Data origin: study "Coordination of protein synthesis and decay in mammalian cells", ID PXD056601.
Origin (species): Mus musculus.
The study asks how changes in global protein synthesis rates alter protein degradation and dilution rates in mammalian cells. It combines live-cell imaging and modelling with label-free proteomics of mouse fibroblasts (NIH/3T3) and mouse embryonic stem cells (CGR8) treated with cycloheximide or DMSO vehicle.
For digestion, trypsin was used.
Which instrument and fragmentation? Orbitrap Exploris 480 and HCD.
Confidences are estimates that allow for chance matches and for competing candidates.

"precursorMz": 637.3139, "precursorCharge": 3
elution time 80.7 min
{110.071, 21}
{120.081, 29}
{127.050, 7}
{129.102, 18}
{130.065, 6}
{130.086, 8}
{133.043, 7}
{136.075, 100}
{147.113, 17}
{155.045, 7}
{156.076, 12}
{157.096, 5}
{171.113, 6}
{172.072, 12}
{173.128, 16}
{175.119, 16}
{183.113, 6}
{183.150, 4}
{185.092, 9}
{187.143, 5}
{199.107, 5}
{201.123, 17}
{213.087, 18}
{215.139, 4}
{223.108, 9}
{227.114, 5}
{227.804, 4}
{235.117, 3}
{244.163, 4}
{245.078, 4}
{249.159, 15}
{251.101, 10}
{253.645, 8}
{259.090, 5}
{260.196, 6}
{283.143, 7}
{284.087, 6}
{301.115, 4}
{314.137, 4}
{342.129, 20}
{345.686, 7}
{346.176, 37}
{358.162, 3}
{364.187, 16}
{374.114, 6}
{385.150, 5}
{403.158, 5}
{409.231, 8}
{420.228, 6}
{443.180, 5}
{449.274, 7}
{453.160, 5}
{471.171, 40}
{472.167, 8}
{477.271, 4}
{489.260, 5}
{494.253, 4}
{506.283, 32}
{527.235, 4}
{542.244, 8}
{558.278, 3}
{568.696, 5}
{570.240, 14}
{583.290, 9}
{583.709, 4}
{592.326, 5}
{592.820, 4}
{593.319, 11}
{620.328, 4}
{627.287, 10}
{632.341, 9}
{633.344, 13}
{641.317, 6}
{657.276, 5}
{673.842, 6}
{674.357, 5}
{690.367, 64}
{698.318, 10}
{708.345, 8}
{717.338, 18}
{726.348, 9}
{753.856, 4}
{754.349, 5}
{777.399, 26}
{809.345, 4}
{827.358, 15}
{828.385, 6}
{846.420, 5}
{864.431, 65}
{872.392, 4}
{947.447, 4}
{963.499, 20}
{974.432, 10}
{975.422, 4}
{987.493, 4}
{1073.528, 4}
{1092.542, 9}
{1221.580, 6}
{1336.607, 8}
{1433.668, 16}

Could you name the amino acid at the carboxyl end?
The residue is arginine (R).

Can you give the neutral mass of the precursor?
1908.920 Da = 3 × (m/z − 1.00728).

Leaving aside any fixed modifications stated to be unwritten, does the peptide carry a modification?
Negative.

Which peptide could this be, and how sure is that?
ISYIPDEEVSSPSPPHR
Conf.: high

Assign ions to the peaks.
{"136.075": "Y immonium", "864.431": "y(8)+", "690.367": "y(6)+", "471.171": "int. PDEE", "346.176": "b(3)-H2O+", "506.283": "y(4)+", "777.399": "y(7)+", "110.071": "H immonium", "963.499": "y(9)+", "342.129": "int. PDE", "213.087": "int. PD", "717.338": "y(13)++", "201.123": "b(2)+", "173.128": "a(2)+", "364.187": "b(3)+", "175.119": "y(1)+", "1433.668": "y(13)+", "570.240": "int. PDEEV", "593.319": "y(5)+", "251.101": "int. SY", "185.092": "int. SP", "223.108": "int. SY-CO", "1092.542": "y(10)+", "253.645": "y(4)++", "1336.607": "y(12)+", "409.231": "y(3)+", "449.274": "a(4)+", "345.686": "y(6)++", "1221.580": "y(11)+", "183.113": "b(2)-H2O+", "259.090": "int. EE", "657.276": "int. PDEEVS", "489.260": "y(4)-NH3+", "846.420": "y(8)-H2O+", "157.096": "int. SP-CO", "245.078": "int. DE", "477.271": "b(4)+", "947.447": "b(8)+", "358.162": "int. EEV", "235.117": "int. PH"}
Probable co-eluting peptide: GNEFEDYC(+57.02)LK, 2+, precursor 637.77. Ions: y(1)+ 147.113, b(2)+ 172.072, y(2)+ 260.196, b(3)+ 301.115, y(3)+ 420.228, y(4)+ 583.290, y(5)+ 698.318, y(6)+ 827.358, y(7)+ 974.432